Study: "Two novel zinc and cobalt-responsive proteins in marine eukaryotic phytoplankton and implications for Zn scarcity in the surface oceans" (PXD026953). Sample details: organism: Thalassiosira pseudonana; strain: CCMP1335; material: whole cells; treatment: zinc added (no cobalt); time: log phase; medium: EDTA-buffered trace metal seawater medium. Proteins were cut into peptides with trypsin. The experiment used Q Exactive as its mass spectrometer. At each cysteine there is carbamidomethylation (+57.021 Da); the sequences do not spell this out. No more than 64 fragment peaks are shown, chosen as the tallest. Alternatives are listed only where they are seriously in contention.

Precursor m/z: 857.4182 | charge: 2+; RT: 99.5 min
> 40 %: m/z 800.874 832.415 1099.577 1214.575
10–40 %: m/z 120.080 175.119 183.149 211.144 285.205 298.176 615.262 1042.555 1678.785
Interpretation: LPSSDDGPIEQTALDR, very likely, 90%
PTMs: none
Precursor mass error: +0.1 ppm
Share of listed intensity explained: 79%
Bonds covered: 7 of 15
Protein: Chromate transporter (THAPSDRAFT_262849, B8C5S5)
Residues: 164-179
Measured neutral mass: 1712.822 Da
Order not shown by the fragments: S4-D6, P8-I9, E10-D15
Annotated peaks: 175.119 = y1 | 832.415 = y7 | 1042.555 = y9 | 1099.577 = y10 | 800.874 = y15^2+ | 211.144 = b2 | 298.176 = b3 | 615.262 = b6 | 183.149 = a2